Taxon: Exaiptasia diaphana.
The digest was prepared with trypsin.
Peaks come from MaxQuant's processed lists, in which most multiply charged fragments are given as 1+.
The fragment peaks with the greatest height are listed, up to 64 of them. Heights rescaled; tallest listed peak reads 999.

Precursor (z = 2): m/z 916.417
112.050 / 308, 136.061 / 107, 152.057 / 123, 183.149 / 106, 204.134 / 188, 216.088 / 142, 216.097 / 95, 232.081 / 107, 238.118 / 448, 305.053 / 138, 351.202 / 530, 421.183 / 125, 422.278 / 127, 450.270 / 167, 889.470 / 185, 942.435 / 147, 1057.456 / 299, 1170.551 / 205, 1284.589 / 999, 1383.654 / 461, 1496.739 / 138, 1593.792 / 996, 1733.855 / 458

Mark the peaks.
y2 +GK = 204.134 | y3 +F = 351.202 | y8 = 942.435 | y9 +D = 1057.456 | y10 +L = 1170.551 | y11 +N = 1284.589 | y12 +V = 1383.654 | y13 +L = 1496.739 | y14 +P = 1593.792 | b3-H3PO4 = 238.118 | b5-H3PO4 = 450.270

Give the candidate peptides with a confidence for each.
S(+79.97)APLVNLDNSDFQFGK
Posterior probability: 0.99
Next best: none close

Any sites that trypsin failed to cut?
Zero missed sites.

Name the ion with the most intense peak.
The peak at m/z 1284.589 is assigned to y11, which represents the last 11 residues (NLDNSDFQFGK), charge 1+.

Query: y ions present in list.
y2, y3, y8, y9, y10, y11, y12, y13 and y14.